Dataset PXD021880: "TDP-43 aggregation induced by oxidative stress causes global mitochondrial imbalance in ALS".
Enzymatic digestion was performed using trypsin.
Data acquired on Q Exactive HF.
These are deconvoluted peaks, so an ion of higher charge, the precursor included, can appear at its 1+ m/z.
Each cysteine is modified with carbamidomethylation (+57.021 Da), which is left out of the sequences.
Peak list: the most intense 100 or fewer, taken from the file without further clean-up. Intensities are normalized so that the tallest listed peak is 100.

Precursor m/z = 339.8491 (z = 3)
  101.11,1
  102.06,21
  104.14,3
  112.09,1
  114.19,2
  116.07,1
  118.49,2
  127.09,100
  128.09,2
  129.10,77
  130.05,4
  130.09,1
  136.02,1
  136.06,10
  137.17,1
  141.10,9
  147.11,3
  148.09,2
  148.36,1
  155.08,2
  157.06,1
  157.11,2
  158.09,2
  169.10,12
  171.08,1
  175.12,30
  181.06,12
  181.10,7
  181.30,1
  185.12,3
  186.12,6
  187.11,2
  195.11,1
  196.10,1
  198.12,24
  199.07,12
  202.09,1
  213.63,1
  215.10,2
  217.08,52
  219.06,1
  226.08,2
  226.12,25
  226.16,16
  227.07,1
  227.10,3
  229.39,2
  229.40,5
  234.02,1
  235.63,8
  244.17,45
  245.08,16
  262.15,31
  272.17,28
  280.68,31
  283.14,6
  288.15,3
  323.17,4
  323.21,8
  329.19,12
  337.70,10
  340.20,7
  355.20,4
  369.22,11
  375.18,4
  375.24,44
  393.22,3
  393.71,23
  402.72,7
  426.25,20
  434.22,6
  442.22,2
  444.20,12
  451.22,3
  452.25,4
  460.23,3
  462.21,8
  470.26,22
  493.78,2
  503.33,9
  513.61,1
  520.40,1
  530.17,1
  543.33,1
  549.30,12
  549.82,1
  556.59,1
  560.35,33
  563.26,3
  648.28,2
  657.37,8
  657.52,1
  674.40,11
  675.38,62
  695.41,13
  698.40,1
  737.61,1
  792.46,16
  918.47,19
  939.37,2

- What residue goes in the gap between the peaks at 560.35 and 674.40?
  The gap is 114.05, which matches asparagine (N), residue mass 114.04.

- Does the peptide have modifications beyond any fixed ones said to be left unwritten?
  No.

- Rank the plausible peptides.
  VDENGKISR - 0.99

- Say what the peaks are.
  175.12 y(1), 262.15 y(2), 375.24 y(3), 503.33 y(4), 560.35 y(5), 280.68 y(5)^2, 674.40 y(6), 337.70 y(6)^2, 918.47 y(8), 215.10 b(2), 157.11 y(1)-18, 158.09 y(1)-17, 543.33 y(5)-17, 657.37 y(6)-17, 329.19 y(6)-17^2, 393.22 y(7)-18^2, 393.71 y(7)-17^2, 451.22 y(8)-17^2, 187.11 a(2), 101.11 imm. K, 102.06 imm. E, 112.09 imm. R-17

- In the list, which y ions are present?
  y1, y2, y3, y4, y5, y6 and y8.

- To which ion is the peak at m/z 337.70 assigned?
  m/z 337.70: y(6)^2, the last 6 residues (NGKISR), charge 2+.